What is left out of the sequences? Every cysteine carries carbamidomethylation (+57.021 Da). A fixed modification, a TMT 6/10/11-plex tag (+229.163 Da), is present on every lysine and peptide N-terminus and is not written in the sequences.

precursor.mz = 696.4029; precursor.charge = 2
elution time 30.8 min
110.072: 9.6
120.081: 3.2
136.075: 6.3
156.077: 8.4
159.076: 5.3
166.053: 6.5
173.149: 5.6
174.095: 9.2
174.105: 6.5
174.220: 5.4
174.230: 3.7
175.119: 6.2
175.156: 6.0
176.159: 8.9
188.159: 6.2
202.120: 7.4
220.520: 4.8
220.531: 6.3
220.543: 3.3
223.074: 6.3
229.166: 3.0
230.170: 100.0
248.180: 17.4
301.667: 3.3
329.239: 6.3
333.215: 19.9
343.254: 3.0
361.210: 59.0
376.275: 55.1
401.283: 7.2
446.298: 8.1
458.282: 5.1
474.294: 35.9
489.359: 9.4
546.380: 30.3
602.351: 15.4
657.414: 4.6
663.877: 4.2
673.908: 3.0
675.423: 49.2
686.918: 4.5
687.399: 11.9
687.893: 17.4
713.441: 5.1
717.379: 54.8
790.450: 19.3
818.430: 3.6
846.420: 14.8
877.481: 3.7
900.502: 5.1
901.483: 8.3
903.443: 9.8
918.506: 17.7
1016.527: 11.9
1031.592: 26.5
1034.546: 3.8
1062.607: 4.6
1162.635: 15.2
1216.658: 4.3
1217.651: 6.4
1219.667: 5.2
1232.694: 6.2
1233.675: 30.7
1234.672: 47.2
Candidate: MIQDEGLK [0.99]
Mods: only the fixed ones
Elemental formula: C55[13C]8H108N12[15N]2O18S
Matched intensity: 65%
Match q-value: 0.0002
Species: Oceanidesulfovibrio marinus
Residues whose order the peaks leave open: none
Interpreted peaks:
- y(1)+, 376.28
- y(2)+, 489.36
- y(3)+, 546.38
- y(4)+, 675.42
- y(5)+, 790.45
- y(6)+, 918.51
- y(7)+, 1031.59
- b(1)+, 361.21
- b(2)+, 474.29
- b(3)+, 602.35
- b(4)+, 717.38
- b(5)+, 846.42
- b(6)+, 903.44
- b(7)+, 1016.53
- y(4)-H2O+, 657.41
- y(6)-H2O+, 900.50
- y(6)-NH3+, 901.48
- a(1)+, 333.22
- a(2)+, 446.30
- a(5)+, 818.43
- precursor-H2O++, 687.40
- precursor-NH3++, 687.89
- tag ion, 230.17

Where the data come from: Organism(s): Oceanidesulfovibrio marinus. Conditions of this sample: run type: fraction series; strain: CS1; material: cells. Peptides were generated by digestion with trypsin. Fragmentation: HCD; instrument: Q Exactive Plus.